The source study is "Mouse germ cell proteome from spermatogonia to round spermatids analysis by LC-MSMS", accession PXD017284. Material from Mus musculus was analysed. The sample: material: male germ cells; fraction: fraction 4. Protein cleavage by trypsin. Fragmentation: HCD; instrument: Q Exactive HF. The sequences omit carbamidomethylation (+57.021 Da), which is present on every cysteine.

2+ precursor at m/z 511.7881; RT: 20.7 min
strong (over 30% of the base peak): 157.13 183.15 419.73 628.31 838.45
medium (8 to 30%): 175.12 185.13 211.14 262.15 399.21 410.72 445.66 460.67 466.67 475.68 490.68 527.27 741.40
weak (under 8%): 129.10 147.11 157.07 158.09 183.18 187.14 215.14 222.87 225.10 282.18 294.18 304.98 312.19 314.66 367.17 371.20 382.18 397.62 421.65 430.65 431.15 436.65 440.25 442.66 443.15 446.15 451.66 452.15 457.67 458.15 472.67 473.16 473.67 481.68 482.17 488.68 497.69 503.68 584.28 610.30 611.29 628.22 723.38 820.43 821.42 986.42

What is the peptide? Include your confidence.
ALPITQHSR (0.99)

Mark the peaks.
157.13: a2
158.09: y1-NH3
175.12: y1
183.15: internal-LP-CO
185.13: b2
187.14: internal-IT-CO
211.14: internal-LP
215.14: internal-IT
225.10: internal-HS
262.15: y2
282.18: b3
294.18: internal-PIT-H2O
312.19: internal-PIT
314.66: y5²⁺
367.17: internal-TQH
371.20: y6²⁺
382.18: y3-NH3
399.21: y3
410.72: y7-H2O²⁺
419.73: y7²⁺
440.25: internal-PITQ
527.27: y4
610.30: y5-H2O
611.29: y5-NH3
628.31: y5
723.38: y6-H2O
741.40: y6
821.42: y7-NH3
838.45: y7

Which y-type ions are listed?
y1, y2, y3, y4, y5, y6 and y7.

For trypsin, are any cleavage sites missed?
None present.

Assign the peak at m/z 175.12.
Peak at m/z 175.12, assigned y1: the last residue (R), charge 1+.